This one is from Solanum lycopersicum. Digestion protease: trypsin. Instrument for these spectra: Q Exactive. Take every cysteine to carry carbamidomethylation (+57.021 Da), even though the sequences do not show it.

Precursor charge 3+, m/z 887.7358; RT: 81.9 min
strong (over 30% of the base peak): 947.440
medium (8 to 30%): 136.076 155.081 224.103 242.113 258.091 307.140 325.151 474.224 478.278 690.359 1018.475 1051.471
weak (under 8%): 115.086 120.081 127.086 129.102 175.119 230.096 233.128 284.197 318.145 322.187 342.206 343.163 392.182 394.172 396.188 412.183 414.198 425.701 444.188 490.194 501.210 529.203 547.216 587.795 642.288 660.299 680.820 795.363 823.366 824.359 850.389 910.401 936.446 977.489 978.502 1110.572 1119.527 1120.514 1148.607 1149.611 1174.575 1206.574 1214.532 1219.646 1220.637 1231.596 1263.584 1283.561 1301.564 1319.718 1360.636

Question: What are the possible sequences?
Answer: GPYGGDIYLDYSPGSTAPCPDGVFR
Posterior probability: 99%

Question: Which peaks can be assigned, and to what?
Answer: 175.119 y1; 322.187 y2; 478.278 y4; 690.359 y6; 850.389 y7; 425.701 y7^2; 947.440 y8; 474.224 y8^2; 1018.475 y9; 1119.527 y10; 1263.584 y12; 1360.636 y13; 680.820 y13^2; 155.081 b2; 318.145 b3; 547.216 b6; 660.299 b7; 823.366 b8; 936.446 b9; 1051.471 b10; 1214.532 b11; 1301.564 b12; 529.203 b6-H2O; 642.288 b7-H2O; 1283.561 b12-H2O; 127.086 a2; 795.363 a8; 224.103 SPG-H2O internal; 230.096 PC-CO internal; 242.113 SPG internal; 258.091 PC internal; 343.163 GGDI internal; 392.182 DIY internal; 414.198 PGSTA internal; 490.194 PYGGD internal; 120.081 immonium F; 136.076 immonium Y

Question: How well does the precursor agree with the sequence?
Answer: The theoretical m/z is 887.7357, which gives an error of +0.1 ppm.

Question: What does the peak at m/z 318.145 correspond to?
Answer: mz=318.145; ion=b3; description=the first 3 residues (GPY), charge 1+

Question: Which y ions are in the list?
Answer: y1, y2, y4, y6, y7, y8, y9, y10, y12 and y13.